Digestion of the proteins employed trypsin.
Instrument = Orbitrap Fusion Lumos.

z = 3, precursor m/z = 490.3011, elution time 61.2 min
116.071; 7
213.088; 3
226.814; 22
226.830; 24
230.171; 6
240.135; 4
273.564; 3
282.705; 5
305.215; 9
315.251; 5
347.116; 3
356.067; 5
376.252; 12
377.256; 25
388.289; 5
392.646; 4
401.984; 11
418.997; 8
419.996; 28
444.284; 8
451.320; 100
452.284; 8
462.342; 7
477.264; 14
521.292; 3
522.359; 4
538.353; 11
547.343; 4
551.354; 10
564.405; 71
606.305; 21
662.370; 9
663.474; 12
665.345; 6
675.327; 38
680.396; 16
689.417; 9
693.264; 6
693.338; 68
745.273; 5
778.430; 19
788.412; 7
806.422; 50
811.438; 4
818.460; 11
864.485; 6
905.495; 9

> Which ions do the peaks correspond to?
451.32 is y1; 564.41 is y2; 282.71 is y2 2+; 663.47 is y3; 477.26 is b2; 606.31 is b3; 693.34 is b4; 806.42 is b5; 905.50 is b6; 675.33 is b4-H2O; 788.41 is b5-H2O; 665.35 is a4; 778.43 is a5; 305.22 is cleaved tag

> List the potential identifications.
(+304.21)-GDESLVIK(+304.21) (98%)

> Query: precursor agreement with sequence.
That is an error of +1.4 ppm, since the calculated m/z is 490.3004.

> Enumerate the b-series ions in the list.
b2, b3, b4, b5 and b6.

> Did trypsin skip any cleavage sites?
None were missed.

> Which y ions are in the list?
y1, y2 and y3.